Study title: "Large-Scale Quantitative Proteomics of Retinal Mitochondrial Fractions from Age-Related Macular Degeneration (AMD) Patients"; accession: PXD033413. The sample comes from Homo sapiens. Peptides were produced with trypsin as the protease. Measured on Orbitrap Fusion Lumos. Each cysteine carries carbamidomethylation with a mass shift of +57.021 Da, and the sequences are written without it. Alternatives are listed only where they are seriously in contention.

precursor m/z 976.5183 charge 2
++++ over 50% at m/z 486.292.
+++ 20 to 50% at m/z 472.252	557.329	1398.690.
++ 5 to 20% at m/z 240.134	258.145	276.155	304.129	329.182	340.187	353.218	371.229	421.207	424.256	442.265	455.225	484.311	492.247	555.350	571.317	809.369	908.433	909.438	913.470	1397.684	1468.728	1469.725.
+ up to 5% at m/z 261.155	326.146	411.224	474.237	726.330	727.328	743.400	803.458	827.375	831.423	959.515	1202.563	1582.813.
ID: EKLIAPVAEEEATVPNNK [0.90]
Molecular formula: C85H142N22O30 | Calculated monoisotopic mass: 1951.0262 Da | Precursor error: -2.1 ppm | Intensity explained: 36% | Cleavages seen: 8 of 17 | Species: Homo sapiens | Measured neutral mass: 1951.022 Da | Order not shown by the fragments: E1-K2, P6-E11, A12-T13, P15-N16, N17-K18
Peak assignments: 240.134 = b2-18; 258.145 = b2; 261.155 = y2; 326.146 = int PNN; 353.218 = b3-18; 371.229 = b3; 455.225 = y4-17; 472.252 = y4; 484.311 = b4; 492.247 = y9-18(2+); 555.350 = b5; 571.317 = y5; 743.400 = y7; 1397.684 = y13; 1468.728 = y14